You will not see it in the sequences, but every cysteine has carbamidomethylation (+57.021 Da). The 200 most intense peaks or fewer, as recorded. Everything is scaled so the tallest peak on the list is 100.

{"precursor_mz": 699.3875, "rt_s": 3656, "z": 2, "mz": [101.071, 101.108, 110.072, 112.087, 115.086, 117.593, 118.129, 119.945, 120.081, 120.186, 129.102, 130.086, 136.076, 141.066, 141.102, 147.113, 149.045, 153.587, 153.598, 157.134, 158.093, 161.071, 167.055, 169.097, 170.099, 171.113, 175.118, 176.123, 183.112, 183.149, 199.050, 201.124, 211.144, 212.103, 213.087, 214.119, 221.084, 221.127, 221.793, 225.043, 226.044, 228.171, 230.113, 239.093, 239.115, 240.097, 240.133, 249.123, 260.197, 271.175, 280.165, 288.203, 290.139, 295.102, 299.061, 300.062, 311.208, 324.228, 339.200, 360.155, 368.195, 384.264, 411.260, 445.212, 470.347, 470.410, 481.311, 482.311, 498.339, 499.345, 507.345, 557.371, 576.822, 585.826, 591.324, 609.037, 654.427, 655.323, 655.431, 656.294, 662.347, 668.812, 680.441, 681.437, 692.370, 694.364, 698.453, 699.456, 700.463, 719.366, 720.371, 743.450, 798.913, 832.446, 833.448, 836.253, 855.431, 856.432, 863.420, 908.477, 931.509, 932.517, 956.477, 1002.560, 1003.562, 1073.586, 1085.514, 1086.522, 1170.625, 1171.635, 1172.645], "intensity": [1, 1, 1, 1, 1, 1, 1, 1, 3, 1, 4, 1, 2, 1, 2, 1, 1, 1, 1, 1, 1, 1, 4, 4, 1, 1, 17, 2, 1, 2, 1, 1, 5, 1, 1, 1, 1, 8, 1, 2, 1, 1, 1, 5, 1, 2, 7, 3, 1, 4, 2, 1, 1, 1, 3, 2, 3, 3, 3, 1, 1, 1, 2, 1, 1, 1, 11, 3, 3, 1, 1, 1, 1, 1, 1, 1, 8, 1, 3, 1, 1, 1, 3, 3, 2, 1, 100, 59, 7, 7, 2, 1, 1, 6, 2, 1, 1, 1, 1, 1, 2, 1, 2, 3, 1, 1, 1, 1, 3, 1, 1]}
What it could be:
1. AGVPAAVIGTVTGER [99%]
Mods: none; Chemical formula: C60H104N18O20; Mass error: -5.0 ppm; Matched intensity: 17%; Cleavages seen: 8 of 14; Organism: Nitrospira moscoviensis; Residues whose order the peaks leave open: A1-V3, T10-E14
Peak labels: 175.12 (y1) | 240.13 (PAA internal) | 719.37 (y7) | 832.45 (y8) | 339.20 (VPAA internal) | 1002.56 (y10) | 1170.63 (y12) | 833.45 (y8 13C) | 931.51 (y9) | 720.37 (y7 13C) | 176.12 (y1 13C) | 1171.64 (y12 13C) | 101.07 (a2) | 932.52 (y9 13C) | 1073.59 (y11) | 662.35 (y6) | 158.09 (y1-17) | 1003.56 (y10 13C) | 1172.65 (y12 13C2) | 576.82 (y12-18(2+)) | 445.21 (y4-17) | 585.83 (y12(2+)) | 112.09 (imm. R-17)

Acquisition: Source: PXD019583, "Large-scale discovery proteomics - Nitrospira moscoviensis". The origin of the sample is Nitrospira moscoviensis. Digest: trypsin. Acquisition instrument: Q Exactive.